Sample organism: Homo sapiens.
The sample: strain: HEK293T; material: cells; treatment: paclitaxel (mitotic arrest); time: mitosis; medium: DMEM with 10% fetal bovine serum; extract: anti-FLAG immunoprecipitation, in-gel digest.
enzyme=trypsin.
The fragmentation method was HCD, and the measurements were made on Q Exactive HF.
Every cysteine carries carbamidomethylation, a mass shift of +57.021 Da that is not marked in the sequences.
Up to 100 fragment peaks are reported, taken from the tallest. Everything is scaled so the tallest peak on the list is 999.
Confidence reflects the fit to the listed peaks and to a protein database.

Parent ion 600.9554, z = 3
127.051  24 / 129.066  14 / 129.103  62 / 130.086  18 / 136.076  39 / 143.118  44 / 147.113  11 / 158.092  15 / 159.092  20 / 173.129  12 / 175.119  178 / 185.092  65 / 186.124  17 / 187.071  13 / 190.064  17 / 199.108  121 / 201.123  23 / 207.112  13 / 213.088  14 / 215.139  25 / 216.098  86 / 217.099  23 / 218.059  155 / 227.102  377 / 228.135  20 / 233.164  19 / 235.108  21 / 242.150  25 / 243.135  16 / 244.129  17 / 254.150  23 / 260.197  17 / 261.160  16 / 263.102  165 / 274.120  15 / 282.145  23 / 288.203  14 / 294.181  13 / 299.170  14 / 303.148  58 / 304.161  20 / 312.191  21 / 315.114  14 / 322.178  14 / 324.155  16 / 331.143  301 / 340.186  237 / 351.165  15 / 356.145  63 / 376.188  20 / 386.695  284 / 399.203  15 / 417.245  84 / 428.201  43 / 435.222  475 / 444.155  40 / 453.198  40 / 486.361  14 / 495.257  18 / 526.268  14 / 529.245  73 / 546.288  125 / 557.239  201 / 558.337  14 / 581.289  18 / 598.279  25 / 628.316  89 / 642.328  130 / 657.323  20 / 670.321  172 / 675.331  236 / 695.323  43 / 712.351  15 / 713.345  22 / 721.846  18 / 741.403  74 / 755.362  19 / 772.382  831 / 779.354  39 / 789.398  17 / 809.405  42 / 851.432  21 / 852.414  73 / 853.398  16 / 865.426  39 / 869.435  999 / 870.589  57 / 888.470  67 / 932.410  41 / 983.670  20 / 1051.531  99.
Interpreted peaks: y1-NH3 (158.09), y1 (175.12), int(DP-CO) (185.09), a2 (190.06), int(PE-CO) (199.11), int(DP) (213.09), int(EI-CO) (215.14), b2 (218.06), int(PE) (227.10), int(IF-CO) (233.16), int(FD-CO) (235.11), int(EI) (243.14), int(IF) (261.16), int(FD) (263.10), a3 (303.15), y2 (304.16), int(LPE-H2O) (322.18), int(PPE) (324.16), b3 (331.14), int(LPE) (340.19), int(PEE) (356.15), int(IFD) (376.19), y6++ (386.70), y3 (417.25), b4 (428.20), y7++ (435.22), int(PPEE) (453.20), a5 (529.25), y4 (546.29), b5 (557.24), a6 (642.33), y5-H2O (657.32), b6 (670.32), y5 (675.33), int(PPEELE) (695.32), y6-NH3 (755.36), y6 (772.38), y7-H2O (851.43), y7-NH3 (852.41), y7 (869.44), b8 (932.41)
Rank 1: CGLPEIFDPPEELER (99%)
Modifications: only the fixed ones
Formula: C79H121N19O27S
Cleavages seen: 12 of 14
Source protein: NAD-dependent protein deacylase sirtuin-6 (SIRT6, Q8N6T7)
Organism: Homo sapiens